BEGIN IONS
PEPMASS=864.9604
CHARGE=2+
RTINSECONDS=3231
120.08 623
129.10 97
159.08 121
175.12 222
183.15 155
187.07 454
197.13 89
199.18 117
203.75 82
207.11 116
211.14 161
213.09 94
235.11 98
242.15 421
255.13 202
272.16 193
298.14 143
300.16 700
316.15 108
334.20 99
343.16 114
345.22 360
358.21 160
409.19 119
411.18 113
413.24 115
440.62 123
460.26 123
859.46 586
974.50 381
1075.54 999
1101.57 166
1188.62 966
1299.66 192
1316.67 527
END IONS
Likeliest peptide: LADLQKQVTDLEAER (prob. 90%)
Mods: none | Elemental formula: C73H125N21O27 | Calculated mass: 1727.9054 Da | Error: +0.5 ppm | Intensity explained: 34% | Bonds covered: 4 of 14 | Protein match: TNFAIP3-interacting protein 1 (TNIP1, Q15025) | Protein positions: 342-356 | Protein's organism: Homo sapiens | Observed mass: 1727.906 Da
Labelled peaks: 175.12 y1, 1188.62 y10, 1316.67 y11, 300.16 b3, 413.24 b4, 1299.66 y11-NH3, 272.16 a3, 298.14 internal VTD-H2O, 316.15 internal VTD

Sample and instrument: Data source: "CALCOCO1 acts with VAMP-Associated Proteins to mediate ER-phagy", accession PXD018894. Species: Homo sapiens. Sample conditions: strain: Flp-In T-REx HEK293; material: cell lysate; genotype: stable expression of EGFP-CALCOCO1; treatment: bait: EGFP-CALCOCO1; extract: GFP immunoprecipitate. Protein digestion was performed with trypsin. Instrument and fragmentation method: Q Exactive, HCD.